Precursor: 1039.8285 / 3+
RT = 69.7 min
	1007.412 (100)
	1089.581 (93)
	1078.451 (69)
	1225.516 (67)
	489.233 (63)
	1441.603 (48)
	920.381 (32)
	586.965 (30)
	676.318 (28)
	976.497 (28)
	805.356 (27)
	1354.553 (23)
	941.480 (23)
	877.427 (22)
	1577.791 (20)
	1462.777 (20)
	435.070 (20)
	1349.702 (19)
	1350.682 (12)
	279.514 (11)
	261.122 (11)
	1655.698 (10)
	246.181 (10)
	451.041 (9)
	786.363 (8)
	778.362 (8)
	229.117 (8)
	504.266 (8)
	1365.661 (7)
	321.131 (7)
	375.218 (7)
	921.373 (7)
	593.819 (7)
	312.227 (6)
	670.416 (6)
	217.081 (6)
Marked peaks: 246.18 is y2 | 375.22 is y3 | 504.27 is y4 | 676.32 is y6 | 805.36 is y7 | 920.38 is y8 | 1007.41 is y9 | 1078.45 is y10 | 1225.52 is y11 | 1354.55 is y12 | 1441.60 is y13 | 1655.70 is y15 | 312.23 is b3 | 976.50 is b8 | 1089.58 is b9 | 593.82 is b10^2 | 1349.70 is b11 | 1462.78 is b12 | 1577.79 is b13 | 217.08 is internal SE | 229.12 is internal VE | 261.12 is internal PY | 489.23 is internal PYID
Peptide matches:
#1 LVVEDEKYLPYIDVSEFASDEGDEEVK: 0.99
Modified residues: none | Molecular formula: C139H209N29O52 | Calculated monoisotopic mass: 3116.4601 Da | Intensity explained: 80% | Protein match: Protein SCP160 (SCP160, P06105) | Position in protein: 264-290 | Species: Saccharomyces cerevisiae | Residues the ladder does not order: L1-V3, E4-Y8, G22-D23, V26-K27

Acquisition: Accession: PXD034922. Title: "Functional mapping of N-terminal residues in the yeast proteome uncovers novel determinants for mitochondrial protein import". The sample was taken from Saccharomyces cerevisiae. Sample conditions: strain: BY4741; material: cells; genotype: ARD1-protein A tagged; treatment: bait Ard1p (NatA); extract: IgG affinity purification of translating ribosomes (sel-TRAP). Proteolysis was carried out with trypsin. Recorded with HCD fragmentation (instrument: Q Exactive).